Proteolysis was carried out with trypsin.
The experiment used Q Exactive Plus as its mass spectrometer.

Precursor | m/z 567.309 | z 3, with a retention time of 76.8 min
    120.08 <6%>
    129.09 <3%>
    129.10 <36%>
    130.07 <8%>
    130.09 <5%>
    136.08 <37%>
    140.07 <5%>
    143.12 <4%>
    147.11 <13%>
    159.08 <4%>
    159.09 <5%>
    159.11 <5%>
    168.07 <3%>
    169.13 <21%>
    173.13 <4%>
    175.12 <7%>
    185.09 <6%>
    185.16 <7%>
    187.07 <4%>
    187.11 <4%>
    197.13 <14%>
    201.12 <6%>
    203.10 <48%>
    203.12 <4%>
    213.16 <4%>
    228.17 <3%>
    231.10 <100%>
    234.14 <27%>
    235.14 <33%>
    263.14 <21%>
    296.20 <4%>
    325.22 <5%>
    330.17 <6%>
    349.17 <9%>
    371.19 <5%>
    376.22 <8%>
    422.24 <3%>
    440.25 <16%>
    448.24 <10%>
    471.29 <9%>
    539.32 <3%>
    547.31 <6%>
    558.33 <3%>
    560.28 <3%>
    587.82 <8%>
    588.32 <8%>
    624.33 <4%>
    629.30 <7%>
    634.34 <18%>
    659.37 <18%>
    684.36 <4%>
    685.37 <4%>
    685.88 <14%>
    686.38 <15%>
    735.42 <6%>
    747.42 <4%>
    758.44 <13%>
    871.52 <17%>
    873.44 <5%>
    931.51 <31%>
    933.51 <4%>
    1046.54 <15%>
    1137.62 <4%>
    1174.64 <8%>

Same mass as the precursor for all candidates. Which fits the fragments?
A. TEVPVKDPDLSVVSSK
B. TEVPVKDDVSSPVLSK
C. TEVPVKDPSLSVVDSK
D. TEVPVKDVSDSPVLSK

C
How many b and y ions match? 10 for A, 10 for B, 15 for C and 10 for D.

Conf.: 0.99
Identified fragments: b2 = 231.10, a2 = 203.10, y1-H2O = 129.10, y9 = 931.51, y2 = 234.14, int(VP-CO) = 169.13, y6 = 634.34, int(PVKD) = 440.25, y13(2+) 13C = 686.38, y10 = 1046.54, y13(2+) = 685.88, int(VP) = 197.13, y1 = 147.11, y4 = 448.24, y3 = 349.17, y11(2+) 13C = 588.32, y11(2+) = 587.82, y11 = 1174.64, int(SL) = 201.12, b3 = 330.17, int(PS) = 185.09, y5 = 547.31, y14(2+) = 735.42, y1-NH3 = 130.09, int(SV-CO) = 159.11, int(PVK) = 325.22, int(SL-CO) = 173.13, y7 = 747.42, int(SV) = 187.11, int(VPV) = 296.20, int(PVKDPS) = 624.33, int(VK) = 228.17